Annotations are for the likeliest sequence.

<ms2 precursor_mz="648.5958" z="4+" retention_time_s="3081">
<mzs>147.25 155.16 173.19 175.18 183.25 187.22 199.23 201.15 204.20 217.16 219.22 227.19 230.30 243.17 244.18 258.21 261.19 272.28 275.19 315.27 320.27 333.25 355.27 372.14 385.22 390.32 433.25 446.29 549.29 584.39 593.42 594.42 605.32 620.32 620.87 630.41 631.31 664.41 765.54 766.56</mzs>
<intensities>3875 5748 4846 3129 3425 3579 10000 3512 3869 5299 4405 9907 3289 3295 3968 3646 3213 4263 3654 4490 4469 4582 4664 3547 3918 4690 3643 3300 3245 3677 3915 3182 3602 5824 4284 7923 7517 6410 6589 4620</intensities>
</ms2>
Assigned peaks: y1 (147.25), y2 (204.20), y3 (333.25), y4 (446.29), y5 (593.42), y6 (664.41), y7 (765.54), b3 (355.27), b11++ (620.32)
Best match: KPEKPEISSENVLEFVTAFIEGK
Conf.: strong
Molecular formula: C118H187N27O38
Matched intensity: 23%
Bond coverage: 9 of 22
From protein: Protein disulfide-isomerase (LOC551435, A0A7M7SQD3)
Species: Apis mellifera
Cleavage: one end was not made by the enzyme
Stretches of unproven order: K1-E3, K4-N11, V12-V16

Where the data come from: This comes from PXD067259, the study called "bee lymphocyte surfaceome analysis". Origin (species): Apis mellifera. Conditions of this sample: material: hemocytes; extract: cell-surface tryptic shaving peptides. Peptides were produced with trypsin as the protease. Instrument: Orbitrap Exploris 240, HCD. Fragment masses are of low resolution, good to about 0.5 m/z.